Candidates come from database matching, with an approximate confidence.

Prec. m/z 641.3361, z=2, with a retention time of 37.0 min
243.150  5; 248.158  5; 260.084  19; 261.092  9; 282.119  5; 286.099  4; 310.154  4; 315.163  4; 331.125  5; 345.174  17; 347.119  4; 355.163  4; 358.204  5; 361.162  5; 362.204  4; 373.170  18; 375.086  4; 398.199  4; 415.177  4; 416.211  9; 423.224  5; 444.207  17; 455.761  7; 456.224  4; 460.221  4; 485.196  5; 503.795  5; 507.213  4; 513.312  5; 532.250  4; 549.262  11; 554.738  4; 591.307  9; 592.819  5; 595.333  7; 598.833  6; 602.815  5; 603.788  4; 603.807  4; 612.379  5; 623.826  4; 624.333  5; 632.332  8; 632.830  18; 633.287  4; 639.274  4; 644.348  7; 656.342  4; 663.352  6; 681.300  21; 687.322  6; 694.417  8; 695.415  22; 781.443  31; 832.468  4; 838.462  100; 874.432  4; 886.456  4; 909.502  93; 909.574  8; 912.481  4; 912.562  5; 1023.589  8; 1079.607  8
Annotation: 248.158 is y2, 260.084 is b3, 315.163 is internal AGSV, 345.174 is a4, 355.163 is b4-18, 362.204 is internal FIT, 373.170 is b4, 416.211 is a5, 444.207 is b5, 632.332 is precursor-18(2+), 632.830 is precursor-17(2+), 687.322 is b8, 694.417 is y6, 781.443 is y7, 838.462 is y8, 909.502 is y9, 1079.607 is y11
Putative peptide: SDGLAGSVSFITK
Confidence in the match: 99%
Modified residues: none; Chemical formula: C56H92N14O20; Theoretical neutral mass: 1280.6612 Da; Error: -2.8 ppm; Intensity explained: 57%; Cleavages seen: 8 of 12; From protein: TonB-dependent outer membrane channel HutA (hutA, A0A0H3CA06); Position in protein: 164-176; Species: Caulobacter vibrioides; Specificity: one end was not made by the enzyme; Residues the ladder does not order: S1-D2, S9-I11, T12-K13

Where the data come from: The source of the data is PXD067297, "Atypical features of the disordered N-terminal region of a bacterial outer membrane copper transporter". Organism of origin: Caulobacter vibrioides NA1000. Experimental condition: strain: NA1000; medium: PYE. Digestion was done with trypsin. Run on timsTOF Pro.